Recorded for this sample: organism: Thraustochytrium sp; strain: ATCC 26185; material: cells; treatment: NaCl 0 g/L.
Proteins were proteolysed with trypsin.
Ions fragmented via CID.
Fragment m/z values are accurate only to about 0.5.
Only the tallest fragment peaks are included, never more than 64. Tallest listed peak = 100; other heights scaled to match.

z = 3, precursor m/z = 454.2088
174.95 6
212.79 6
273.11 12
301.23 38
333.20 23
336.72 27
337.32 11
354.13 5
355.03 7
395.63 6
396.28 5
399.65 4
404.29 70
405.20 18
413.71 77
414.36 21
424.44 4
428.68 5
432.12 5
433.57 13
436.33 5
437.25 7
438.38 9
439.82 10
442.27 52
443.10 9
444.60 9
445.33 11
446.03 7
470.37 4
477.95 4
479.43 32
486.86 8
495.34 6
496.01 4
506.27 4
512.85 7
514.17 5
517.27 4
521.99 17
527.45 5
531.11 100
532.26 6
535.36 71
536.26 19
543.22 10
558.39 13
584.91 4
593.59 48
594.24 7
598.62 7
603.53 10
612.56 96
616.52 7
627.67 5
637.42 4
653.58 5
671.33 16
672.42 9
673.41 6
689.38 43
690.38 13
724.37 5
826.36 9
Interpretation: HYASTEHMAGTR, 0.99
Modified residues: none; Molecular formula: C56H85N19O19S; Precursor error: +4.1 ppm; Bond coverage: 9 of 11; Stretches of unproven order: S4-E6
Annotation:
b(2)	301.23
y(3)	333.20
y(4)	404.29
y(4) isotope	405.20
b(7)²⁺	413.71
b(8)²⁺	479.43
y(9)²⁺	495.34
y(10)-H2O²⁺	521.99
y(10)²⁺	531.11
y(5)	535.36
y(5) isotope	536.26
b(10)²⁺	543.22
b(11)²⁺	593.59
y(11)-H2O²⁺	603.53
y(11)²⁺	612.56
b(6)-H2O	671.33
b(6)	689.38
b(6) isotope	690.38
b(7)	826.36